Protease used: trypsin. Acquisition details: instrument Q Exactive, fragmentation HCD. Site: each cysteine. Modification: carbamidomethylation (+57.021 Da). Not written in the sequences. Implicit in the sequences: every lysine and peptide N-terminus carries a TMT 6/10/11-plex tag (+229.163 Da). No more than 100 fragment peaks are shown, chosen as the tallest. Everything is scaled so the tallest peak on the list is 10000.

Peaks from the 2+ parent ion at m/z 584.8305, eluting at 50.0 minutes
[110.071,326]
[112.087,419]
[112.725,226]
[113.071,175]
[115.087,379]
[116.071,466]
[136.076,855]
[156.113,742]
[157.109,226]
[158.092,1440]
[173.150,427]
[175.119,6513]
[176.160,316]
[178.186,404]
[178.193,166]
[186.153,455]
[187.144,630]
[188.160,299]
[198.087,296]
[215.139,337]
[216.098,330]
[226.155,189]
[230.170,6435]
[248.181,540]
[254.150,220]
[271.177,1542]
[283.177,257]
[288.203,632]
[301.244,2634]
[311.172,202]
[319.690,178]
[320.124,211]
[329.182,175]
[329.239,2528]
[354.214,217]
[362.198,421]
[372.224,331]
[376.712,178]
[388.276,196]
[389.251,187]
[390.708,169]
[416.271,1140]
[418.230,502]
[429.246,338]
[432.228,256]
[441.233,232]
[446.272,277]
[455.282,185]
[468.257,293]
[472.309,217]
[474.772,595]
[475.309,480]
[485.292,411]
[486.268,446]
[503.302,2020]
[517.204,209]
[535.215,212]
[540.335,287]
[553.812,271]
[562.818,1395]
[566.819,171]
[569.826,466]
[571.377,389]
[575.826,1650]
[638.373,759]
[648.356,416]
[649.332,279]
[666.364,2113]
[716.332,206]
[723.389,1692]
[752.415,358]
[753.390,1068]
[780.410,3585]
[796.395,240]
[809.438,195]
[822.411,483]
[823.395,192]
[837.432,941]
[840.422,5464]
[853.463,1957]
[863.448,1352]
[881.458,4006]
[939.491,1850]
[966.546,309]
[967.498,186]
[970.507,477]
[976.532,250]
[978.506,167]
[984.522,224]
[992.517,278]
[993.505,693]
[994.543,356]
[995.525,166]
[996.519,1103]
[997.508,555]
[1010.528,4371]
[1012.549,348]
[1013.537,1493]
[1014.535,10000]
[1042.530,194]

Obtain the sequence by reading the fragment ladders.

Precursor m/z 584.8305 at 2+ works out to 1167.646 Da neutral mass.

y ladder as read from the C-terminus, with water plus a proton (19.018) as the base:
y1 175.119: +156.101 = R
y2 288.203: +113.084 = L/I
y3 389.251: +101.048 = T
y4 446.272: +57.021 = G
y(n) 753.390: +307.118 = possibly C(+57.02) + F
y(n) 840.422: +87.032 = S
How far from the last y ion to MH+? 328.23 = V with the terminal +229.16

b series, N-terminal residue first, counted from a proton (1.007):
b1 329.239: +328.232 = V with the terminal +229.16
b2 416.271: +87.032 = S
b3 503.302: +87.031 = S
b4 666.364: +163.062 = Y
b5 723.389: +57.025 = G
b6 780.410: +57.021 = G
b7 881.458: +101.048 = T
b8 994.543: +113.085 = L/I
Final b -> MH+ less water: 156.10 = R

Assigned peptide VSSYGGTLR, theoretical mass 1167.645 Da. The steps do not tell L from I, so the letters chosen there are not shown by the ladders.

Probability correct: 0.99
Identified fragments:
175.119: y1
288.203: y2
389.251: y3
446.272: y4
753.390: y7
840.422: y8
329.239: b1
416.271: b2
503.302: b3
666.364: b4
723.389: b5
780.410: b6
881.458: b7
994.543: b8
157.109: y1-H2O
158.092: y1-NH3
271.177: y2-NH3
372.224: y3-NH3
429.246: y4-NH3
486.268: y5-NH3
649.332: y6-NH3
822.411: y8-H2O
823.395: y8-NH3
485.292: b3-H2O
648.356: b4-H2O
863.448: b7-H2O
976.532: b8-H2O
301.244: a1
388.276: a2
475.309: a3
638.373: a4
752.415: a6
853.463: a7
966.546: a8
575.826: parent-H2O^2
187.144: int. TL-CO
198.087: int. GGT-H2O
215.139: int. TL
216.098: int. GGT
329.182: int. GGTL
112.087: R-NH3 immonium
136.076: Y immonium
230.170: cleaved tag